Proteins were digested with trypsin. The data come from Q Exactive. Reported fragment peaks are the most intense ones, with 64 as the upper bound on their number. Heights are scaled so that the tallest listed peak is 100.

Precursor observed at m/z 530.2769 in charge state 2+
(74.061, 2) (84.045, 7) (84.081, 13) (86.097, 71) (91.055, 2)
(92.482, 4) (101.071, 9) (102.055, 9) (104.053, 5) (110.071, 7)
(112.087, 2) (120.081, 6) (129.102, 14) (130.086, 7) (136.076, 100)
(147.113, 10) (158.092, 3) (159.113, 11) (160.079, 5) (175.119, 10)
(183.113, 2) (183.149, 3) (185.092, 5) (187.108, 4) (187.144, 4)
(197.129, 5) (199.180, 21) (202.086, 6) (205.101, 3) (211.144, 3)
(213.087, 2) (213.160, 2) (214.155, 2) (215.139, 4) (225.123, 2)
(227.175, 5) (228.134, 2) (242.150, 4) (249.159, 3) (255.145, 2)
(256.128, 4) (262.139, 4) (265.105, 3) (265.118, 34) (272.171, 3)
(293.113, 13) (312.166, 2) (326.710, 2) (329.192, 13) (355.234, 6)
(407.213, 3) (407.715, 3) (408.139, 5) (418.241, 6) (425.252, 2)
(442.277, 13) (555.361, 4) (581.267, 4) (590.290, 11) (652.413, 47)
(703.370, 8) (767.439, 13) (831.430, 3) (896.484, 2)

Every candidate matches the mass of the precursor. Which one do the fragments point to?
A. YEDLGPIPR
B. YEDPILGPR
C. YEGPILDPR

(B)
The b and y ion matches total 8 for A, 11 for B and 5 for C.

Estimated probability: 99%
Peak assignments: 175.119 y1 +R | 272.171 y2 +P | 329.192 y3 +G | 442.277 y4 +L | 555.361 y5 +I | 652.413 y6 +P | 326.710 y6++ | 767.439 y7 +D | 896.484 y8 +E | 293.113 b2 +YE | 408.139 b3 +D | 158.092 y1-NH3 | 255.145 y2-NH3 | 312.166 y3-NH3 | 425.252 y4-NH3 | 265.118 a2 | 183.149 internal PI-CO | 185.092 internal DP-CO | 211.144 internal PI | 213.087 internal DP | 84.045 imm(E-H2O) | 86.097 imm(L/I) | 102.055 imm(E) | 112.087 imm(R-NH3) | 136.076 imm(Y)
Apparently also in the isolation window: IIQLGDVSGR, 2+, precursor 529.30. Ions: 227.175 b2 | 355.234 b3 | 418.241 y4 | 590.290 y6 | 703.370 y7 | 831.430 y8